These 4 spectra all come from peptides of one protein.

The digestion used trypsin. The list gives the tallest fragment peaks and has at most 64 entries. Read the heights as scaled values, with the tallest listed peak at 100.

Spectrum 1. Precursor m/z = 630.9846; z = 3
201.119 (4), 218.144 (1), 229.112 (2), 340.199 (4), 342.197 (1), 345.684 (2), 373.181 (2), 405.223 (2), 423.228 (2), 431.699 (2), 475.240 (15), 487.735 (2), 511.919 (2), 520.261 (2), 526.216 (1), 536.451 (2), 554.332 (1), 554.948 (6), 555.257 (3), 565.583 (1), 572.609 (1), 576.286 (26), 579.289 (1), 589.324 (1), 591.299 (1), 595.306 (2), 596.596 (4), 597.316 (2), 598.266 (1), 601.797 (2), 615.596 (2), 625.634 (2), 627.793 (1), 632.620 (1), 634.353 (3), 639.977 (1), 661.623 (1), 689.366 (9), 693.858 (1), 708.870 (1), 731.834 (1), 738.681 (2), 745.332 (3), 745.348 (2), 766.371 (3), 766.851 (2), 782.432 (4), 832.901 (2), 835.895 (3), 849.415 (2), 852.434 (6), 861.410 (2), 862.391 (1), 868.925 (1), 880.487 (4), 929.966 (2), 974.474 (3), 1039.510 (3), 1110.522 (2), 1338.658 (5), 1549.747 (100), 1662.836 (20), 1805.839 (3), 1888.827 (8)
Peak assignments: a2 201.119, internal-PNK 340.199, b3 342.197, y4 475.240, b9(2+) 520.261, y14(3+) 554.948, y9(2+) 555.257, y5 576.286, b10(2+) 601.797, y6 689.366, b12(2+) 708.870, y13-H2O(2+) 766.371, y13-NH3(2+) 766.851, b7 782.432, y7 852.434, b9 1039.510, y11 1338.658, y13 1549.747, y14 1662.836
Leading candidate: DILPNKTPC[+57.0215]YITGWGR, high, 99%

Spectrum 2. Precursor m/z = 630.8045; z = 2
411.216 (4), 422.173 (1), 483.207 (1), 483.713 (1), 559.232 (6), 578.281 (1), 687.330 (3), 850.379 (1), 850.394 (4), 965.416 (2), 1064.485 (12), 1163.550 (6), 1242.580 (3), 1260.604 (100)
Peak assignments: b4 411.216, y3 422.173, y7(2+) 483.207, y7(2+) iso1 483.713, y4 559.232, y5 687.330, y6 850.394, y7 965.416, y8 1064.485, y9 1163.550, precursor 1260.604
Leading candidate: PVVDYKHC[+57.0215]SR, high, 99%

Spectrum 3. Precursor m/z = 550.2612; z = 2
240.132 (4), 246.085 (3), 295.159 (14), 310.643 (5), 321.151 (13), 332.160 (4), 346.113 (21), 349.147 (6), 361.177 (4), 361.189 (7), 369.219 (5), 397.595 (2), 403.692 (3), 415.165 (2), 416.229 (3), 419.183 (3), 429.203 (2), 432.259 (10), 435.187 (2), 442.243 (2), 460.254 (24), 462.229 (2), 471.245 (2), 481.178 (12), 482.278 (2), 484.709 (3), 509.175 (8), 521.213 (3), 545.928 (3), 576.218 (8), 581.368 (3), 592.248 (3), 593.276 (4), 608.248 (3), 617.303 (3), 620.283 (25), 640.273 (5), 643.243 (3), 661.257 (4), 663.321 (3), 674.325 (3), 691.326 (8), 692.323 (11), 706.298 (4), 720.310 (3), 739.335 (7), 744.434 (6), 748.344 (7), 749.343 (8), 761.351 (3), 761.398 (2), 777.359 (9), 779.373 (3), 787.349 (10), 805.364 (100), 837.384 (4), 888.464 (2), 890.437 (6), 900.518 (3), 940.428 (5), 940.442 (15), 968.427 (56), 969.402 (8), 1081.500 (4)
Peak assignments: y2 295.159, b5(2+) 310.643, internal-TMV 332.160, internal-AGGY 349.147, b3 361.189, a4 432.259, b4-H2O 442.243, b4 460.254, b9(2+) 484.709, b5 620.283, y6 640.273, b6 691.326, y7 739.335, b7 748.344, b8-H2O 787.349, b8 805.364, a9 940.428, b9 968.427
Leading candidate: KTMVC[+57.0215]AGGYI, high, 99%

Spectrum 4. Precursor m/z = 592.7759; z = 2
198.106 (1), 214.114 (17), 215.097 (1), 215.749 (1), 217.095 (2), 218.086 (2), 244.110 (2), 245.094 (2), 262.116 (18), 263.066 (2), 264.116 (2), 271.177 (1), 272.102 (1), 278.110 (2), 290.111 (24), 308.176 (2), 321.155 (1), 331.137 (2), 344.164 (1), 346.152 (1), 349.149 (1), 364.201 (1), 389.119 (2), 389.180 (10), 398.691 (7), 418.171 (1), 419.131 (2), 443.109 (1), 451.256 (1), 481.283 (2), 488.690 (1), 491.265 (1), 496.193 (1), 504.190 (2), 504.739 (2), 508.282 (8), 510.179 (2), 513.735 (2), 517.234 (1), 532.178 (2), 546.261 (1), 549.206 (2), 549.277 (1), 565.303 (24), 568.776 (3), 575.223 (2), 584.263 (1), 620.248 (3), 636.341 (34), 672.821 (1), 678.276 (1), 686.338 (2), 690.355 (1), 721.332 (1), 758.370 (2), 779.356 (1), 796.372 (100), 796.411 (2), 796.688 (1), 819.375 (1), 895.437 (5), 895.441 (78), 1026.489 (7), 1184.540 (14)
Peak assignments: a2 262.116, y2-NH3 271.177, b2-H2O 272.102, internal-GGY 278.110, b2 290.111, internal-AGGY 349.149, b3 389.180, y7(2+) 398.691, y3 451.256, y4-NH3 491.265, y4 508.282, y9(2+) 513.735, b4 549.206, y5 565.303, precursor-NH3(2+) 584.263, b5 620.248, y6 636.341, y7-NH3 779.356, y7 796.372, y8 895.441, y9 1026.489, precursor 1184.540
Leading candidate: [+57.0215]-TMVC[+57.0215]AGGYIR, fairly high, 85%

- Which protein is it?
  Chymotrypsin-like elastase family member 3A (CELA3A, P09093, Homo sapiens).

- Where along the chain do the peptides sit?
  DILPNKTPCYITGWGR (149-164), PVVDYKHCSR (181-190), KTMVCAGGYI (200-209), TMVCAGGYIR (201-210).

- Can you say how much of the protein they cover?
  Covered: 37 of 270 residues = 14%.